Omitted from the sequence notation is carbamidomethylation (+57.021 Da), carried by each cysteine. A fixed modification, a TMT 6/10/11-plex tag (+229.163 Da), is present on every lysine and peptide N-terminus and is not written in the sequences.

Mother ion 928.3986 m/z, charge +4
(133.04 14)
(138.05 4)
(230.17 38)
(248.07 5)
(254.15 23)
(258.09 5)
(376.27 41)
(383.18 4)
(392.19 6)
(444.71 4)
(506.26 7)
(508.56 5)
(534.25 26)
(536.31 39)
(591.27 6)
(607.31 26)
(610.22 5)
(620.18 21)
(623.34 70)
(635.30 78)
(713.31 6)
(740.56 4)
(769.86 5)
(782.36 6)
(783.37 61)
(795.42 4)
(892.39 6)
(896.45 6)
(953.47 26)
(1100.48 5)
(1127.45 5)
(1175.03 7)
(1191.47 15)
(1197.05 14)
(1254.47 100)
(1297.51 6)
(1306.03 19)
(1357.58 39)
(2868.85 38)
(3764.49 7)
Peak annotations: 133.04 [C(cam) immonium], 230.17 [intact tag], 248.07 [internal CS], 258.09 [internal PC], 376.27 [y1], 383.18 [y4-H2O++], 392.19 [y4++], 506.26 [a3], 534.25 [b3], 536.31 [y2], 607.31 [a4], 620.18 [internal PCSCD], 623.34 [y3], 635.30 [b4], 783.37 [y4], 892.39 [b6], 896.45 [y5], 953.47 [y6], 1191.47 [b19++], 1254.47 [b9], 1357.58 [y21-H2O++]
Best candidate: SGCTPCSCDPQGAVRDDCEQM(+15.99)TGLCSCK
Reliability: 90%
Mods: oxidation on M21 | Monoisotopic mass: 3709.5433 Da | Mass error: +5.9 ppm | Bond coverage: 11 of 27 | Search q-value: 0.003 | Protein match: Agrin (AGRN, O00468) | Residues: 842-869 | Order not fixed by the main ion series: S1-C3, P5-C6, S7-D9, P10-E19, Q20-T22

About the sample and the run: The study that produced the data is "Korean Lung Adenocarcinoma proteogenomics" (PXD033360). Sample source (organism): Homo sapiens. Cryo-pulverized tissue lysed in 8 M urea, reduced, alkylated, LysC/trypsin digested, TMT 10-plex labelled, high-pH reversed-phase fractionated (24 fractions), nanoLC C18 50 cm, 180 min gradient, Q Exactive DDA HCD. Sample conditions: material: lung tissue; clinical group: never-smoker lung adenocarcinoma without EGFR or ALK alteration; extract: tryptic peptides, high-pH reversed-phase fraction, global proteome; fraction: 24. The peptides come from proteins digested with trypsin. Instrument = Q Exactive; fragmentation = HCD.